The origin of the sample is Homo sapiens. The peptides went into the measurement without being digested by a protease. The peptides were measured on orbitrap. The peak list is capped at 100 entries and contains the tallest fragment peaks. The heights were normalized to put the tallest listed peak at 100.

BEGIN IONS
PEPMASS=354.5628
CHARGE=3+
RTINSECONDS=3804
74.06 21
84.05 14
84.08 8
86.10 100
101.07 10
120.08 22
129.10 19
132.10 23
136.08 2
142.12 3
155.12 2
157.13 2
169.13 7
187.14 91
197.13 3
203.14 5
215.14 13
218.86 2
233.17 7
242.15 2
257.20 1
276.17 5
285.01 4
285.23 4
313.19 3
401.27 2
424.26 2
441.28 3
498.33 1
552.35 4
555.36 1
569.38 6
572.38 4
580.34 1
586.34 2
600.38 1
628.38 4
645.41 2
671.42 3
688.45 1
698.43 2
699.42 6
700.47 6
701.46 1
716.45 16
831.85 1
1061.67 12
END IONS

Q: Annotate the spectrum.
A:
m/z 74.06: a_1
m/z 84.05: immonium Q-NH3
m/z 84.08: immonium K-NH3
m/z 86.10: immonium L/I
m/z 101.07: immonium Q
m/z 120.08: immonium F
m/z 132.10: y_1
m/z 187.14: a_2
m/z 197.13: b_2-H2O
m/z 203.14: y_2
m/z 215.14: b_2
m/z 242.15: internal IQ
m/z 257.20: internal KK
m/z 276.17: internal FK
m/z 313.19: y_3-H2O
m/z 441.28: internal KIQA
m/z 555.36: y_5-NH3
m/z 572.38: y_5
m/z 600.38: b_5-H2O
m/z 700.47: y_6
m/z 1061.67: precursor

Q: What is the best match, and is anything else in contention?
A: TLFKKIQAL
Estimated confidence: high
Alternative assignments: none in contention

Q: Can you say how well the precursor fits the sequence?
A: Taking 354.5621 as the calculated m/z, the error equals +2.0 ppm.